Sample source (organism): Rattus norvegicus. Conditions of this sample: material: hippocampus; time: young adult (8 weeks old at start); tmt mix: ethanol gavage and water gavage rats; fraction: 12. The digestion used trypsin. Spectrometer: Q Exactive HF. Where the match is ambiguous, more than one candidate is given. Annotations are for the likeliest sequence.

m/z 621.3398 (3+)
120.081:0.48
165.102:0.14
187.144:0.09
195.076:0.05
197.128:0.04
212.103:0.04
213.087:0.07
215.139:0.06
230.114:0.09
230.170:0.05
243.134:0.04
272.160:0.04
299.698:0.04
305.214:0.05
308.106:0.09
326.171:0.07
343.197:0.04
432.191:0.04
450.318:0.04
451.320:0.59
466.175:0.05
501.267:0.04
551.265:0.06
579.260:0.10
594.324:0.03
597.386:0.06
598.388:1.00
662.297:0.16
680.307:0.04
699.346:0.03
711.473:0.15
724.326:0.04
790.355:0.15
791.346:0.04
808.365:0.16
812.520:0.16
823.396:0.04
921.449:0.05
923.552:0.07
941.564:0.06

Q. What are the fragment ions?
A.
m/z 451.32: y1 +K(tmtpro)
m/z 598.39: y2 +F
m/z 299.70: y2^2
m/z 711.47: y3 +L
m/z 812.52: y4 +T
m/z 941.56: y5 +E
m/z 308.11: b2 +FC(cam)
m/z 466.18: b4 +TG
m/z 579.26: b5 +L
m/z 680.31: b6 +T
m/z 808.37: b7 +Q
m/z 921.45: b8 +I
m/z 923.55: y5-18
m/z 662.30: b6-18
m/z 790.36: b7-18
m/z 791.35: b7-17
m/z 551.27: a5
m/z 187.14: internal-LT-28
m/z 197.13: internal-LT-18
m/z 212.10: internal-TQ-18
m/z 215.14: internal-LT
m/z 230.11: internal-TQ
m/z 243.13: internal-IE
m/z 272.16: internal-TGL
m/z 343.20: internal-LTQ
m/z 432.19: internal-C(cam)TGL
m/z 120.08: imm F
m/z 305.21: whole tag

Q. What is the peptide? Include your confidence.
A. FC(cam)TGLTQIETLFK(tmtpro)
Confidence in the match: very high, 99%

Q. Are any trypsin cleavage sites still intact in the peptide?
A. Count: 0.

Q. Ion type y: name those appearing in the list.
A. y1, y2, y3, y4 and y5.